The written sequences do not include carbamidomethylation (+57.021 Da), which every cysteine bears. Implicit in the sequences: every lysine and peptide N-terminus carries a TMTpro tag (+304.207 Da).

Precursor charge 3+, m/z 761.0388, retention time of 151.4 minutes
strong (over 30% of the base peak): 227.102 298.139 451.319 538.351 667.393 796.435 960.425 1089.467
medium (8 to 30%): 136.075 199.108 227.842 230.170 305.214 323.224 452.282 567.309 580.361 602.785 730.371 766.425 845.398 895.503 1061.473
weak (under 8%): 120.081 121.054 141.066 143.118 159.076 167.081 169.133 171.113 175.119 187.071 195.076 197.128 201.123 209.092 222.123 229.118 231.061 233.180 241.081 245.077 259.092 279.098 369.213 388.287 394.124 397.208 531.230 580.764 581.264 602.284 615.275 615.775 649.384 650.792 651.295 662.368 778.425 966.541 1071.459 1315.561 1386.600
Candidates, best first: {"FDYDDEPEAVEESK": 0.99}
Modifications: only the fixed ones; Formula: C88[13C]14H151N17[15N]4O37; Monoisotopic mass: 2280.0931 Da; Intensity explained: 80%; Bond coverage: 12 of 13; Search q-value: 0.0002; Protein: SR-related and CTD-associated factor 4 (SCAF4, O95104); Protein's organism: Homo sapiens; Precursor neutral mass: 2280.095 Da; Stretches of unproven order: P7-E8
Labelled peaks: 120.081 -> F immonium | 136.075 -> Y immonium | 143.118 -> int. AV-CO | 171.113 -> int. AV | 199.108 -> int. EP-CO | 201.123 -> int. VE-CO | 209.092 -> int. EP-H2O | 227.102 -> int. EP | 229.118 -> int. VE | 231.061 -> int. DD | 241.081 -> int. EE-H2O | 245.077 -> int. DE | 259.092 -> int. EE | 279.098 -> int. DY | 298.139 -> int. PEA | 305.214 -> cleaved tag | 394.124 -> int. DYD | 397.208 -> int. PEAV | 451.319 -> y1+ | 452.282 -> b1+ | 538.351 -> y2+ | 567.309 -> b2+ | 649.384 -> y3-H2O+ | 667.393 -> y3+ | 730.371 -> b3+ | 778.425 -> y4-H2O+ | 796.435 -> y4+ | 845.398 -> b4+ | 895.503 -> y5+ | 960.425 -> b5+ | 966.541 -> y6+ | 1061.473 -> a6+ | 1071.459 -> b6-H2O+ | 1089.467 -> b6+ | 1315.561 -> b8+ | 1386.600 -> b9+

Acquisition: Organism of origin: Homo sapiens. Sample conditions: method: TMTpro 18-plex, Orbitrap HCD MS2. Protein cleavage by trypsin. Precursors were fragmented using HCD.